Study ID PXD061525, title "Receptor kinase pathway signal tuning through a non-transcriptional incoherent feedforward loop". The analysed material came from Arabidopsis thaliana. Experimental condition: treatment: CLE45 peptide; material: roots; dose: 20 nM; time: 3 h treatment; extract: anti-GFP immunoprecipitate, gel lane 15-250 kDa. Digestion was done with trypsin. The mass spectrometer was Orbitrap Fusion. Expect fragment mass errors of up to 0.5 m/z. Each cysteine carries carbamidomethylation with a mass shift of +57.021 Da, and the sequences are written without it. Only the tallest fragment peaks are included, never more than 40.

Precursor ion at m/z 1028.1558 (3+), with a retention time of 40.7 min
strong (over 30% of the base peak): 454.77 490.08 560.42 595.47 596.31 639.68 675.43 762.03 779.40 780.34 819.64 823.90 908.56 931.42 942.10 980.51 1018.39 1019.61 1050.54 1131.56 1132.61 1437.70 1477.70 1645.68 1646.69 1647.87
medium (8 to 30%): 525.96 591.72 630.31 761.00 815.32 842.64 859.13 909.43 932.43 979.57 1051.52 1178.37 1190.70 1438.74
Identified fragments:
1018.39,y9
1645.68,y16
1131.56,y10
908.56,b8
779.40,b7
1050.54,b10
931.42,y8
1132.61,y10 13C
1477.70,y14
1437.70,b15
454.77,b8++
1051.52,b10 13C
979.57,b9
1438.74,b15 13C
525.96,b10++
909.43,b8 13C
1190.70,b12-H2O
859.13,y17++
What it could be:
1. TIQHEAVEAASASAAPAGSAMLSSTCDIHAK [90%]
Calculated mass: 3081.4495 Da | Precursor mass error: -1.3 ppm | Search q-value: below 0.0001